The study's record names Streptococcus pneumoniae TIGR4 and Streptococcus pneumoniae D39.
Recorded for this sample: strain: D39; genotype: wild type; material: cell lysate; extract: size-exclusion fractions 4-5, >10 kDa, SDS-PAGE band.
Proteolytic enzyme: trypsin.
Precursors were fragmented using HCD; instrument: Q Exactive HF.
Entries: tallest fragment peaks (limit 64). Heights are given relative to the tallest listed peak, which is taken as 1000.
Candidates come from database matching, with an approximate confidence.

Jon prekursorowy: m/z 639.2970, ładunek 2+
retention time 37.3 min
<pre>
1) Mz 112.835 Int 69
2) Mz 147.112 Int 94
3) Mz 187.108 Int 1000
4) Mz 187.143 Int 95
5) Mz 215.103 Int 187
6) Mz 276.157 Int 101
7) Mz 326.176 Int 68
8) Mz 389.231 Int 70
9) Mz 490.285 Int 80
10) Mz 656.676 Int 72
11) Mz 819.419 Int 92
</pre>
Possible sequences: {"DVEDNSQTIEK": "99%"}
Modifications: none | Monoisotopic mass: 1276.5783 Da | Share of listed intensity explained: 81% | Cleavages seen: 5 of 10 | Source protein: Cell division protein FtsX (ftsX, Q04LE4) | Protein's organism: Streptococcus pneumoniae | Precursor neutral mass: 1276.579 Da
Identified fragments:
* 147.112 = y1
* 187.108 = a2
* 215.103 = b2
* 276.157 = y2
* 490.285 = y4
* 819.419 = y7